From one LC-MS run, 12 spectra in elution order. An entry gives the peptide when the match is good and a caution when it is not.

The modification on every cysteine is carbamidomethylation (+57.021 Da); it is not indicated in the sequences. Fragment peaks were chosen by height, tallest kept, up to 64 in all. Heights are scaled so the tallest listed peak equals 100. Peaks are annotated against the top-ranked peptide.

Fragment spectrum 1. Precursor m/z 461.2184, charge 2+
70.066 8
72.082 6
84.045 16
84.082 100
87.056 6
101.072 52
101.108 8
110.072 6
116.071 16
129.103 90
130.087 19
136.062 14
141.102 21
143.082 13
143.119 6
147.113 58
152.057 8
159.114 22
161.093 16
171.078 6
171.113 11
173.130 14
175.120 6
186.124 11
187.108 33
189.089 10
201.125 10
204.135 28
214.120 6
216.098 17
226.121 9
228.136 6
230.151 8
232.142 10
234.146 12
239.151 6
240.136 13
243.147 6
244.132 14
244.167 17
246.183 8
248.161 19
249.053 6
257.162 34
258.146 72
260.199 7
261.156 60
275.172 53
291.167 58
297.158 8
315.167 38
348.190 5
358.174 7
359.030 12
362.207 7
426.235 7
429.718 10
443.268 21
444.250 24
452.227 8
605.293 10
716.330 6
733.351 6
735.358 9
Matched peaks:
147.113  y1
248.161  y2
362.207  y3
605.293  y5
733.351  y6
189.089  b2
129.103  y1-18
130.087  y1-17
230.151  y2-18
716.330  y6-17
358.174  y6-18^2+
171.078  b2-18
161.093  a2
84.045  imm E-18
84.082  imm K-17
87.056  imm N
101.072  imm Q
101.108  imm K
Rank 1: STQENNTK (prob. 0.90)
Mods: none; Mass error: +2.5 ppm; Bond coverage: 5 of 7; Organism: Homo sapiens; Order taken from the database: S1-T2, E4-N5

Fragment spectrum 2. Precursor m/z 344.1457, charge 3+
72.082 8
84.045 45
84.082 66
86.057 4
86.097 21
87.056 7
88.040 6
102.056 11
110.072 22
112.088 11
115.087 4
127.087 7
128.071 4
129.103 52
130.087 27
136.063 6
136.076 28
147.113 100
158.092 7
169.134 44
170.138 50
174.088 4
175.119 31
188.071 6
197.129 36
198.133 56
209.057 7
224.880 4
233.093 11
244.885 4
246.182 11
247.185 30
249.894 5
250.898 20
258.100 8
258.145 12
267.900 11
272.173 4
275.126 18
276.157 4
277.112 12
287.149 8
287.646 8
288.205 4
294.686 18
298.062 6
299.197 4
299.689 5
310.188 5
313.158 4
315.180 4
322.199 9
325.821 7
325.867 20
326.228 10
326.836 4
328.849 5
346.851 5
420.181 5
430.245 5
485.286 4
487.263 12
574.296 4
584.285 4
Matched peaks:
147.113  y1
276.157  y2
275.126  b2
277.112  b4^2+
129.103  y1-18
130.087  y1-17
258.145  y2-18
420.181  b3-18
84.045  imm E-18
84.082  imm K-17
88.040  imm D
102.056  imm E
110.072  imm H
136.076  imm Y
Rank 1: HHYDSDEK (prob. 0.99)
Mods: none; Mass error: +0.1 ppm; Bond coverage: 4 of 7; Organism: Homo sapiens; Order taken from the database: Y3-D4, S5-D6

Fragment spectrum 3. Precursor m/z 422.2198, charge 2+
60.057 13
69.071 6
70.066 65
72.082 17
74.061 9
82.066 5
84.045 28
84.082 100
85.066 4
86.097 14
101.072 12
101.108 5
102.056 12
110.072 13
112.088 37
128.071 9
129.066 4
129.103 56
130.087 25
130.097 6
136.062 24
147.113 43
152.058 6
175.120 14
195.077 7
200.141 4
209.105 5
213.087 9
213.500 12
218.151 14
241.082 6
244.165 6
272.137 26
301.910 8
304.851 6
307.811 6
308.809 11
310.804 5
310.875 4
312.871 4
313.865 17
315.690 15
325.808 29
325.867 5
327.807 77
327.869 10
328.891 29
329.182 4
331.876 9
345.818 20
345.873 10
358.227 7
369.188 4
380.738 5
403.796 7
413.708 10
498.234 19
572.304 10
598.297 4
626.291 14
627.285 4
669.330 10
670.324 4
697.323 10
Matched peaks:
147.113  y1
218.151  y2
572.304  y5
272.137  b2
369.188  b3
498.234  b4
626.291  b5
697.323  b6
129.103  y1-18
130.087  y1-17
200.141  y2-18
329.182  y3-17
669.330  y6-18
598.297  a5
413.708  p-17^2+
70.066  imm P
84.045  imm E-18
84.082  imm K-17
101.072  imm Q
101.108  imm K
102.056  imm E
112.088  imm R-17
Rank 1: RDPEQAK (prob. 0.98)
Mods: none; Mass error: +0.5 ppm; Bond coverage: 5 of 6; Organism: Homo sapiens; Order taken from the database: R1-D2

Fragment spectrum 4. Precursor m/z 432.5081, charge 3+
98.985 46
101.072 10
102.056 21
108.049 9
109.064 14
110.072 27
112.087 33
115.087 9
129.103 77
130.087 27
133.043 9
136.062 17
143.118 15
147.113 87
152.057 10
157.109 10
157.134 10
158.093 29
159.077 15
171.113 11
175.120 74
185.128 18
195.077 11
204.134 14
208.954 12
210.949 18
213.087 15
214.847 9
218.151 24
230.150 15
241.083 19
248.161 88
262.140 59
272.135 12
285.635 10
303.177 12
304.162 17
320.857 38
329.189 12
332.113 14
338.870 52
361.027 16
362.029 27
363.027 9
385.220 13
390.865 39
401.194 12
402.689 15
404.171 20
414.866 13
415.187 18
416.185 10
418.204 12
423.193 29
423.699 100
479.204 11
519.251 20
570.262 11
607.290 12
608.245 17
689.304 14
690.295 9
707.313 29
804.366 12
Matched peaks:
175.120  y1
418.204  y3
519.251  y4
157.109  y1-18
158.093  y1-17
272.135  y2-18
101.072  imm Q
110.072  imm H
112.087  imm R-17
133.043  imm C(cam)
Rank 1: THM(ox)SGSCTQDR (prob. 0.90)
Mods: oxidation on M3; Mass error: -0.4 ppm; Bond coverage: 3 of 10; Organism: Homo sapiens; Order taken from the database: T1-C7, Q9-D10

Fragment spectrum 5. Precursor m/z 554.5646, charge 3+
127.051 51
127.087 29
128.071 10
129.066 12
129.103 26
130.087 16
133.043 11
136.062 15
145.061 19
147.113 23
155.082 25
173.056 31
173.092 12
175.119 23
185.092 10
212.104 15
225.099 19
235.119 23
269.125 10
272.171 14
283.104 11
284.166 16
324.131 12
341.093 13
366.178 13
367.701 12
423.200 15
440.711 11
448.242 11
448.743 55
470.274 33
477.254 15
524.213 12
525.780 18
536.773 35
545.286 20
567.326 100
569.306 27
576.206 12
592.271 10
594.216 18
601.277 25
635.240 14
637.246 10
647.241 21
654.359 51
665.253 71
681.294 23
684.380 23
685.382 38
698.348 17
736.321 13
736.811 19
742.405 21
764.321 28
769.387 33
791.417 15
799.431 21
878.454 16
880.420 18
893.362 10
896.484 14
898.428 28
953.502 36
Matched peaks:
175.119  y1
272.171  y2
470.274  y4
567.326  y5
284.166  y5^2+
654.359  y6
791.417  y7
878.454  y8
601.277  y10^2+
681.294  y11^2+
173.056  b2
592.271  y10-18^2+
736.321  y12-18^2+
736.811  y12-17^2+
283.104  b3-18
145.061  a2
133.043  imm C(cam)
Rank 1: GDQCCYSHSPPTPR (prob. 0.99)
Mods: only the fixed ones; Mass error: -0.2 ppm; Bond coverage: 10 of 13; Organism: Homo sapiens; Order taken from the database: G1-D2, C5-Y6, P11-T12
Probably co-isolated: HPDEDAVEAEGHEVK, charge 3, m/z 554.58; its peaks: y1 147.113, b2 235.119, y5 569.306, b5 594.216, b6 665.253, y6 698.348, b7 764.321, y7 769.387, b8 893.362, y8 898.428

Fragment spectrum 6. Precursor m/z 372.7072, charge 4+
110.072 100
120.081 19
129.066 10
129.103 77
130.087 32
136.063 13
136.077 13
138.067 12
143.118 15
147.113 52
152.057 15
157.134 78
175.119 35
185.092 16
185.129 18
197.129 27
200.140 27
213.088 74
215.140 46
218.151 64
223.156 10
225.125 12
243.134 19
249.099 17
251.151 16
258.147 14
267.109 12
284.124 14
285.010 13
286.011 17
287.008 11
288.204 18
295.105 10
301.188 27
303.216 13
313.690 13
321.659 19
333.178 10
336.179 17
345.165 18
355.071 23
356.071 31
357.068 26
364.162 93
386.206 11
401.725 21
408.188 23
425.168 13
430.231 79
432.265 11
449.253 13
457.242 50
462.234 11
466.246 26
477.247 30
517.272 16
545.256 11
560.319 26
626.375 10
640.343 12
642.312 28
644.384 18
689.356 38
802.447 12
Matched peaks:
147.113  y1
466.246  b4
129.103  y1-18
130.087  y1-17
258.147  y2-17
386.206  y3-17
642.312  y5-17
321.659  y5-17^2+
110.072  imm H
Rank 1: SQHLLHLQQQQK (prob. 0.60)

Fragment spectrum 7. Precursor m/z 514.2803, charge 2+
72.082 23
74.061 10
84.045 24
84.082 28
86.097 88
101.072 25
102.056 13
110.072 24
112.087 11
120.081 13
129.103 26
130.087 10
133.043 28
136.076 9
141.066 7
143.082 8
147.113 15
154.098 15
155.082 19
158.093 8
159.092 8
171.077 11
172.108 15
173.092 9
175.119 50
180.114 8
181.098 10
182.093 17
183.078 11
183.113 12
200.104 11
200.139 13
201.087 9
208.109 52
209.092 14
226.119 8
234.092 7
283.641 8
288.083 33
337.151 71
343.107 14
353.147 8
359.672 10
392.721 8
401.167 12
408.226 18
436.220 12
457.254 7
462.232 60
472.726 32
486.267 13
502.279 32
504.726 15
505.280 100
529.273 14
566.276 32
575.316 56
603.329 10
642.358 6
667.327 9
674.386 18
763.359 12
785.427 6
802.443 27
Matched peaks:
175.119  y1
462.232  y4
575.316  y5
674.386  y6
802.443  y7
226.119  b2
158.093  y1-17
392.721  y7-18^2+
208.109  b2-18
209.092  b2-17
337.151  b3-17
436.220  b4-17
101.072  a1
505.280  p-18^2+
72.082  imm V
74.061  imm T
84.045  imm E-18
86.097  imm L/I
102.056  imm E
112.087  imm R-17
Rank 1: QPQVLGTER (prob. 0.99)
Mods: none; Mass error: +0.2 ppm; Bond coverage: 5 of 8; Organism: Homo sapiens; Order taken from the database: Q1-P2, G6-E8

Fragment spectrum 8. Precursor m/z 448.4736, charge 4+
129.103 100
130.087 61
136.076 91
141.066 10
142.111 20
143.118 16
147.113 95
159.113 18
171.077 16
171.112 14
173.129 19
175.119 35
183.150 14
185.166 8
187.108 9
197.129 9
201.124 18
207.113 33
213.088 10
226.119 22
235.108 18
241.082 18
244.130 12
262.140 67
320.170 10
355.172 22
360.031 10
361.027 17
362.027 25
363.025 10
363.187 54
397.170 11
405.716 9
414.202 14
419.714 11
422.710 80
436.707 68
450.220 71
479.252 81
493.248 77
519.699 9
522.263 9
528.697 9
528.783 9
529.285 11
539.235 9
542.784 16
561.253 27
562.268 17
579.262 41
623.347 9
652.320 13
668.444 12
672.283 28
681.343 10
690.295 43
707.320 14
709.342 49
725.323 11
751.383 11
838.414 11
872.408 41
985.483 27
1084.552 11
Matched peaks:
147.113  y1
262.140  y2
363.187  y3
450.220  y4
579.262  y5
707.320  y6
235.108  b2
709.342  b6
355.172  b6^2+
872.408  b7
436.707  b7^2+
985.483  b8
493.248  b8^2+
1084.552  b9
542.784  b9^2+
129.103  y1-18
130.087  y1-17
244.130  y2-18
561.253  y5-18
690.295  y6-17
207.113  a2
681.343  a6
159.113  int. SV-28
173.129  int. VT-28
187.108  int. SV
201.124  int. VT
539.235  int. THHY
136.076  imm Y
Rank 1: FSVTHHYLVQESTDK (prob. 0.99)
Mods: none; Mass error: +1.0 ppm; Bond coverage: 10 of 14; Organism: Homo sapiens; Order taken from the database: F1-S2, V3-H6

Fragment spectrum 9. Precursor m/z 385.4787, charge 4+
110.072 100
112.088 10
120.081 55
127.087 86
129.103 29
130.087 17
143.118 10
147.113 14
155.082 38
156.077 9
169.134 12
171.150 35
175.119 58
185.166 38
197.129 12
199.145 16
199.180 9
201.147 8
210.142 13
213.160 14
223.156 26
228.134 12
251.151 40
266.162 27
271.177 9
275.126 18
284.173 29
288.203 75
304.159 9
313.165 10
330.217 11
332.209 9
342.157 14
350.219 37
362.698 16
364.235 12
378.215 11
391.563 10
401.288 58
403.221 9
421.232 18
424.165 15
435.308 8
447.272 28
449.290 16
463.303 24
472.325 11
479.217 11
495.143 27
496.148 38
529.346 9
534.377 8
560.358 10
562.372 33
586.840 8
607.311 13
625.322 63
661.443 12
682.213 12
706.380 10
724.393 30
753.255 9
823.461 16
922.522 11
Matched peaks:
147.113  y1
284.173  y2
421.232  y3
625.322  y5
313.165  y5^2+
724.393  y6
362.698  y6^2+
823.461  y7
922.522  y8
586.840  y10^2+
391.563  y10^3+
155.082  b2
129.103  y1-18
130.087  y1-17
266.162  y2-18
403.221  y3-18
127.087  a2
342.157  int. GFH
350.219  int. VLH
364.235  int. LHI
447.272  int. PVLH
449.290  int. HIVV
463.303  int. VLHI
479.217  int. GFHH
560.358  int. PVLHI
110.072  imm H
120.081  imm F
Rank 1: GPVLHIVVVGFHHK (prob. 0.99)
Mods: none; Mass error: -1.6 ppm; Bond coverage: 9 of 13; Organism: Homo sapiens; Order taken from the database: G1-P2, V3-L4, H5-I6, G10-F11

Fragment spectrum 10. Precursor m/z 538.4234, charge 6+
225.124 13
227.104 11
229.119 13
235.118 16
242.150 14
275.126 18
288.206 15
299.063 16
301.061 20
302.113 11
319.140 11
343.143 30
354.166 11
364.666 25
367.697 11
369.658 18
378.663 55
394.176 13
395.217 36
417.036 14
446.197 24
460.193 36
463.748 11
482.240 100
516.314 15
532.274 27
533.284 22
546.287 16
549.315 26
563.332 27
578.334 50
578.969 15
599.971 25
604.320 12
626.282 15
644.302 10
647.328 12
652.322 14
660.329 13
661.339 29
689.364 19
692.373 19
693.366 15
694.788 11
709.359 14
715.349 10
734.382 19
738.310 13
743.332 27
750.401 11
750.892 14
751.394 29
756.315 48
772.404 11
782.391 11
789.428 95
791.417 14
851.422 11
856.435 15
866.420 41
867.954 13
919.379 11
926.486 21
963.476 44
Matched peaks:
563.332  y4
692.373  y5
789.428  y6
395.217  y6^2+
926.486  y7
463.748  y7^2+
660.329  y10^2+
782.391  y12^2+
599.971  y14^3+
275.126  b2
343.143  b6^2+
756.315  b7
378.663  b7^2+
919.379  b8
460.193  b8^2+
772.404  y6-17
750.401  y12-64^2+
394.176  b3-18
738.310  b7-18
369.658  b7-18^2+
Rank 1: HHHTDGAYFGTGFPHMLFM(ox)VHPEYRPK (prob. 0.80) / HHHTDGAYFGTGFPHM(ox)LFMVHPEYRPK (prob. 0.10)
Too few site-determining ions to place the modification firmly.
Organism: Homo sapiens

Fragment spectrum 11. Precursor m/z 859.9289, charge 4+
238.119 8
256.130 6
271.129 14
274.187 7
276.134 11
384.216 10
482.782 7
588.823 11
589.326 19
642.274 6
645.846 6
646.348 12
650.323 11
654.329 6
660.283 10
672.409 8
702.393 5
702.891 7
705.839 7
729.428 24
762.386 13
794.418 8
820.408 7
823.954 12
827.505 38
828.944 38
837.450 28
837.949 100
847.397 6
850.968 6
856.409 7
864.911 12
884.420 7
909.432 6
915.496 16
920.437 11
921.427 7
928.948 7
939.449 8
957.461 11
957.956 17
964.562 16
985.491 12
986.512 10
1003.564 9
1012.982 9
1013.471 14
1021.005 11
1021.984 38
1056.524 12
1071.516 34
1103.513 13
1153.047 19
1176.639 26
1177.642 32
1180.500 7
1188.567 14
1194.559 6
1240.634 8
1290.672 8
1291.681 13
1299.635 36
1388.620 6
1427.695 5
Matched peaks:
274.187  y2
794.418  y6
909.432  y7
1103.513  y9
1299.635  y11
650.323  y11^2+
1427.695  y12
864.911  y15^2+
928.948  y16^2+
985.491  y17^2+
1021.005  y18^2+
1056.524  y19^2+
1240.634  y23^2+
660.283  b6
856.409  b8
957.461  b9
705.839  y12-17^2+
920.437  y16-17^2+
642.274  b6-18
939.449  b9-18
1194.559  b12-18
238.119  int. PAS-18
256.130  int. PAS
Rank 1: QDTVSEPVTPASLAALQSDVQPVGHDYVEEVR (prob. 0.90)
Mods: none; Mass error: +2.1 ppm; Bond coverage: 14 of 31; Organism: Homo sapiens; Order taken from the database: Q1-E6, P7-V8, P10-L13, S18-V20, P22-V23, G24-H25, Y27-E30, V31-R32

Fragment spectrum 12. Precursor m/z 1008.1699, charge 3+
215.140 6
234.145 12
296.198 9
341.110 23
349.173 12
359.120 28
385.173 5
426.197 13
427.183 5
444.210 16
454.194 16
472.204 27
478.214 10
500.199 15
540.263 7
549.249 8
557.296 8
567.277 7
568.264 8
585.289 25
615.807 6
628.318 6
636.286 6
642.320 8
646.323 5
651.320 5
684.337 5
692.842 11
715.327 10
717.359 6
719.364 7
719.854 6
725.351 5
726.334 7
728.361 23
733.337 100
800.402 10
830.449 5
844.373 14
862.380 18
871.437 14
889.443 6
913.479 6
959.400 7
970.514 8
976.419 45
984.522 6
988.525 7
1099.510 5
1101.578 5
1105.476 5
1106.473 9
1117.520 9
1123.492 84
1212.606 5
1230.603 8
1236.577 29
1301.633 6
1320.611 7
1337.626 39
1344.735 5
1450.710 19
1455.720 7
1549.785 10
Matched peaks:
234.145  y2
349.173  y3
478.214  y4
549.249  y5
636.286  y6
733.337  y7
862.380  y8
976.419  y9
1123.492  y10
1236.577  y11
1337.626  y12
1450.710  y13
1549.785  y14
359.120  b3
472.204  b4
585.289  b5
1117.520  b10
1230.603  b11
1301.633  b12
715.327  y7-18
844.373  y8-18
959.400  y9-17
1105.476  y10-18
1106.473  y10-17
1320.611  y12-17
341.110  b3-18
454.194  b4-18
567.277  b5-18
568.264  b5-17
725.351  b7-18
726.334  b7-17
1099.510  b10-18
1212.606  b11-18
1455.720  b14-18
444.210  a4
557.296  a5
215.140  int. IT
385.173  int. EPSA
500.199  int. PSAED
Rank 1: EDNLLGTTCLIATAVITLFNEPSAEDSK (prob. 0.99)
Mods: only the fixed ones; Mass error: +0.9 ppm; Bond coverage: 19 of 27; Organism: Homo sapiens; Order taken from the database: E1-N3, G6-L10, T13-A14, S27-K28

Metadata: Source species: Homo sapiens. Conditions of this sample: time: 7 h; method: label-free. Enzyme used for proteolysis: trypsin. How were the ions fragmented? By HCD.